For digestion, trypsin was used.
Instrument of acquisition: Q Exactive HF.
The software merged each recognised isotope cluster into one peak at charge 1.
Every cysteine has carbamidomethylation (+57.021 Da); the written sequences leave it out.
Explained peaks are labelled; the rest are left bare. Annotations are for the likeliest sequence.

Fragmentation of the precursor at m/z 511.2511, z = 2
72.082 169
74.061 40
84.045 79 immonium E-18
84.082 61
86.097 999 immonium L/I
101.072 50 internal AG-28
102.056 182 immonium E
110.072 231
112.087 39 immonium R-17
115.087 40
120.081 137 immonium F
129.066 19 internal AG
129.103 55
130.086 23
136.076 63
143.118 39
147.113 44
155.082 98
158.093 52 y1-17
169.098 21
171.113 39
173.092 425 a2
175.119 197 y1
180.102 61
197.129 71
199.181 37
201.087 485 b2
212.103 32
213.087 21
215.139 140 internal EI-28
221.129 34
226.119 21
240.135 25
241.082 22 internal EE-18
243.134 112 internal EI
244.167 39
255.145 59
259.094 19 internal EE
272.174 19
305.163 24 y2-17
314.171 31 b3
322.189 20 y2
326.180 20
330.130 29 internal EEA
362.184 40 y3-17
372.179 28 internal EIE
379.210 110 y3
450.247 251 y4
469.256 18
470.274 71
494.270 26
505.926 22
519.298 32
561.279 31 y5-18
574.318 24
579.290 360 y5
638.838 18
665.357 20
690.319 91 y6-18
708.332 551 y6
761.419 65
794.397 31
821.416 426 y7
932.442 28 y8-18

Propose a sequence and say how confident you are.
AEIEEAGFR
Match confidence: secure

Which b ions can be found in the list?
b2 and b3.

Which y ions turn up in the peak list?
y1, y2, y3, y4, y5, y6 and y7.